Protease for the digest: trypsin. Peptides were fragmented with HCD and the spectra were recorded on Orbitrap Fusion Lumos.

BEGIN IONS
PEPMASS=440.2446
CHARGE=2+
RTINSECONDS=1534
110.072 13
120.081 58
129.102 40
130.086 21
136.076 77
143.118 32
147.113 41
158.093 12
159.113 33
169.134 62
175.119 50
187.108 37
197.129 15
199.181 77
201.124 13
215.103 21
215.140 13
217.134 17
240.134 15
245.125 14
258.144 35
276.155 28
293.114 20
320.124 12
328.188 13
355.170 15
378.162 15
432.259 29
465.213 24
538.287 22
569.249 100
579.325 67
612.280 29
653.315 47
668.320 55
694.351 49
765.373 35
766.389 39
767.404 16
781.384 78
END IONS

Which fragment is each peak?
y1-H2O at 129.102, y1-NH3 at 130.086, Imm-Y at 136.076, y1 at 147.113, a2 at 199.181, y2-H2O at 258.144, y2 at 276.155, int LDV at 328.188, y4 at 538.287, y5 at 653.315

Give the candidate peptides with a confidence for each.
LLDVYEK 99%

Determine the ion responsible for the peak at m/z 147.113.
The signal at m/z 147.113 corresponds to y1, namely the last residue (K), charge 1+.